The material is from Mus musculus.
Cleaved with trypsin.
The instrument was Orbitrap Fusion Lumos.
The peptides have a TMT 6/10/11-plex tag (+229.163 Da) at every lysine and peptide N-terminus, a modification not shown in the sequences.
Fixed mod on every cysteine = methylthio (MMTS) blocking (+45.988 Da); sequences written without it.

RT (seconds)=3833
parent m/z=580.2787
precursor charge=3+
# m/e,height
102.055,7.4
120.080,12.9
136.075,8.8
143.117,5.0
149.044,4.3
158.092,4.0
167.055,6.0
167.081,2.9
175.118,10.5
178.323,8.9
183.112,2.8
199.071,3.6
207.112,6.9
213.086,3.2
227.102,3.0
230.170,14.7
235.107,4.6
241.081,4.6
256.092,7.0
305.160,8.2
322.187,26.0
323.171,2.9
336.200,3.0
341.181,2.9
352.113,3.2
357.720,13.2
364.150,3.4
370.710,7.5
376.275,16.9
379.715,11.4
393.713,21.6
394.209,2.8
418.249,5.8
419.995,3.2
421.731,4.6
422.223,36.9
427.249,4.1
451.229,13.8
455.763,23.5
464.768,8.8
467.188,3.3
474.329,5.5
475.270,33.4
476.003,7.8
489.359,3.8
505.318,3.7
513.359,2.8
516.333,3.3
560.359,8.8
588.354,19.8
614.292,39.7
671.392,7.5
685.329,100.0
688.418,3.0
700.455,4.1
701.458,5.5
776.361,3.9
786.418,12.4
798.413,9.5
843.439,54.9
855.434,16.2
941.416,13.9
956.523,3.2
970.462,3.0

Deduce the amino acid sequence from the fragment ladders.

The 3+ precursor at m/z 580.2787 corresponds to a neutral mass of 1737.814 Da.

y ladder, read from the C-terminal end, beginning with water plus a proton (19.018):
y1 175.118: +156.100 = R
y2 322.187: +147.069 = F
y3 451.229: +129.042 = E
y4 614.292: +163.063 = Y
y5 685.329: +71.037 = A
y6 798.413: +113.084 = L/I
y7 855.434: +57.021 = G
y8 970.462: +115.028 = D
Spacing between the final y ion and MH+: 768.36 = an open gap

b-ion series, N-terminus onward, starting at 1.007 (a proton):
b2 418.249: +417.242 = a gap that may be G + M, or S + T, after taking off the terminal +229.16 (this step gives no order)
b3 475.270: +57.021 = G
b4 588.354: +113.084 = L/I
b 941.416: +353.062 = an open gap

Across the two ladders, b 588.354 to the complement of y 970.462: 181.01 = T(+79.97)

These singly charged ions give only part of the sequence: [gap 417.242]GLT[+79.9663]DGLAYEFR. L is written for L/I.

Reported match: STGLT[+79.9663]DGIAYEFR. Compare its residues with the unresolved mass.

The gap of 417.242 is [+229.1629]-ST, calculated 417.243.
Its calculated mass is 1737.818 Da, and the precursor gives 1737.814.

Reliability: very high, 99%
Interpreted peaks: 102.055 -> immonium E, 120.080 -> immonium F, 136.075 -> immonium Y, 158.092 -> y1-NH3, 175.118 -> y1, 207.112 -> AY-CO internal, 230.170 -> cleaved tag, 235.107 -> AY internal, 305.160 -> y2-NH3, 322.187 -> y2, 364.150 -> AYE internal, 418.249 -> b2, 451.229 -> y3, 475.270 -> b3, 560.359 -> a4, 588.354 -> b4, 614.292 -> y4, 671.392 -> b5-H3PO4, 685.329 -> y5, 786.418 -> b6-H3PO4, 798.413 -> y6, 843.439 -> b7-H3PO4, 855.434 -> y7, 941.416 -> b7, 956.523 -> b8-H3PO4, 970.462 -> y8